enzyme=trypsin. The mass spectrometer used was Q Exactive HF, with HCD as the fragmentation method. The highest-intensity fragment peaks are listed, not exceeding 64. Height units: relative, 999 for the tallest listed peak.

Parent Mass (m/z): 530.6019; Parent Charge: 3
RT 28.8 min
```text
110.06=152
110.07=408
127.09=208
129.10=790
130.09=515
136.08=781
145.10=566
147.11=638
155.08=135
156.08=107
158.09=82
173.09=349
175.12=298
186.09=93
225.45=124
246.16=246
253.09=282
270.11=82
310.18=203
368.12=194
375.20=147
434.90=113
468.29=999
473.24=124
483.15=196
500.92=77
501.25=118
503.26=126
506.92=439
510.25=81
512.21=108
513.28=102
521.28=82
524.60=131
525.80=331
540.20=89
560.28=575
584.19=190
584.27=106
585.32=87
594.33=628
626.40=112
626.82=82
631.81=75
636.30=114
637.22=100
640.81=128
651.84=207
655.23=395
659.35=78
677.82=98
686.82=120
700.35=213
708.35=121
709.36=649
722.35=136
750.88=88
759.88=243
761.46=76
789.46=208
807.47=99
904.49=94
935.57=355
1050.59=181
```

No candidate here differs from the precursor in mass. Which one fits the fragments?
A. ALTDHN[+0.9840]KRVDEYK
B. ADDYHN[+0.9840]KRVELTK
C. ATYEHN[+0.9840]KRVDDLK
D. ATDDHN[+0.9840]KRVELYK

ATDDHN[+0.9840]KRVELYK, choice D. Series b and y, matched ions: 5 for A, 3 for B, 6 for C and 17 for D.

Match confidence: 0.99
Marked peaks: y_1 = 147.11; y_2 = 310.18; y_6 = 807.47; y_7 = 935.57; y_7++ = 468.29; y_8 = 1050.59; y_8++ = 525.80; y_9++ = 594.33; y_10++ = 651.84; y_10+++ = 434.90; y_11++ = 709.36; y_11+++ = 473.24; y_12++ = 759.88; y_12+++ = 506.92; b_2 = 173.09; b_5 = 540.20; b_6 = 655.23; b_10++ = 584.27; b_11++ = 640.81; b_12++ = 722.35; y_1-H2O = 129.10; y_1-NH3 = 130.09; y_6-H2O = 789.46; y_9-H2O++ = 585.32; y_11-H2O++ = 700.35; y_12-H2O++ = 750.88; b_2-H2O = 155.08; b_3-H2O = 270.11; b_6-H2O = 637.22; b_11-H2O++ = 631.81; a_2 = 145.10; a_5 = 512.21; prec-H2O+++ = 524.60; int. DH = 253.09; int. DDH = 368.12; int. DDHN[+0.9840] = 483.15; imm H = 110.07; imm Y = 136.08